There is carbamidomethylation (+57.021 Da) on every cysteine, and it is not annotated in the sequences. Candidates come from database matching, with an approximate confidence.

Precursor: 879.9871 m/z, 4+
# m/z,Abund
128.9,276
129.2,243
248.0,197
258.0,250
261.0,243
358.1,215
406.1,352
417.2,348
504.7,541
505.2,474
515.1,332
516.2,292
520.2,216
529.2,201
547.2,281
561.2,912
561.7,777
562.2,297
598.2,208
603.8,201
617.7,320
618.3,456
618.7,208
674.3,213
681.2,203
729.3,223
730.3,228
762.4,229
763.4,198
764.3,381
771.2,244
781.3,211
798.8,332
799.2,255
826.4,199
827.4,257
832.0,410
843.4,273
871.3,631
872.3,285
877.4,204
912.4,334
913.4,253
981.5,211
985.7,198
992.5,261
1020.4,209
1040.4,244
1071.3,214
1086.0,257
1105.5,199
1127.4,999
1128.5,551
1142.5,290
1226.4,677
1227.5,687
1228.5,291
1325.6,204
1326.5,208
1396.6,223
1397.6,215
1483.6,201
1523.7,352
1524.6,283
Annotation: y1-H2O at 129.2, y2 at 261.0, b3 at 358.1, b9(2+) at 504.7, b10(2+) at 561.2, b11(2+) at 618.3, b12(2+) at 674.3, y7 at 843.4, b15(2+) or y22-H2O(3+) at 877.4, y18(2+) at 1086.0, y19(2+) at 1142.5, y13 or y26(2+) at 1523.7
Top hit: LPM(ox)LLTANHNIILYEIKPQQQQAVEQILNK (very likely, 90%)
Error: +0.5 ppm | Explained intensity: 21% | Protein: Sulfite reductase [ferredoxin] (Tery_3544, Q10YP3) | Protein positions: 405-434 | Precursor neutral mass: 3515.919 Da | Order taken from the database: L1-M3, L4-H9, L13-A23, V24-L28, N29-K30

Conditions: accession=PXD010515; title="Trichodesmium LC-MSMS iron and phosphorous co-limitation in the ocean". Taxon: Trichodesmium erythraeum IMS101. Experimental condition: strain: IMS101. Proteolytic enzyme: trypsin. Analysis was carried out on Orbitrap Fusion. Fragment masses are of low resolution, good to about 0.5 m/z.